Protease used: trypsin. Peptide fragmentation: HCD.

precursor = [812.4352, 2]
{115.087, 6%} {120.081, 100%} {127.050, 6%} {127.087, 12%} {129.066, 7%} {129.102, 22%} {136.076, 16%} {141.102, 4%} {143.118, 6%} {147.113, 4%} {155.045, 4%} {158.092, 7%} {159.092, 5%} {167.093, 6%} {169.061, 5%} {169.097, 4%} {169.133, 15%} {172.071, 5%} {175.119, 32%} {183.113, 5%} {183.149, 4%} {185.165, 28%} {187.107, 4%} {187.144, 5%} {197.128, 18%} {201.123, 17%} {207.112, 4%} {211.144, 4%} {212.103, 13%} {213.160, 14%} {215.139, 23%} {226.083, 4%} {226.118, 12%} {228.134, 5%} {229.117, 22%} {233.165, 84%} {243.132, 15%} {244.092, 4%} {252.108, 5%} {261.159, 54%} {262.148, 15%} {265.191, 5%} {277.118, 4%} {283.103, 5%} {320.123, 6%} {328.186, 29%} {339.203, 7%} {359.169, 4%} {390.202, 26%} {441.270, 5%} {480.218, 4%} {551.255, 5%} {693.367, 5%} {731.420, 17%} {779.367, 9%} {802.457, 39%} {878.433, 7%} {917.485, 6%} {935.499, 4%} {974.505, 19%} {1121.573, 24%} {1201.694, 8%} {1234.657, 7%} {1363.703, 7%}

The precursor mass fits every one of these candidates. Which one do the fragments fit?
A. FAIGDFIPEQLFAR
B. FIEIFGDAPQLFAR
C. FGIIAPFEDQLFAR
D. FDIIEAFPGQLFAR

FIEIFGDAPQLFAR (B). Matches among the b and y ions: 1 for A, 10 for B, 2 for C and 2 for D.

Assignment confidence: 0.90
Peak assignments: 120.081 F immonium; 141.102 int AP-CO; 158.092 y1-NH3; 169.097 int AP; 175.119 y1; 215.139 int IE-CO; 226.118 int PQ; 233.165 a2; 243.132 int IE; 244.092 int GDA; 261.159 b2; 320.123 int FGD; 339.203 int PQL; 390.202 b3; 731.420 y6; 802.457 y7; 917.485 y8; 974.505 y9; 1121.573 y10; 1234.657 y11; 1363.703 y12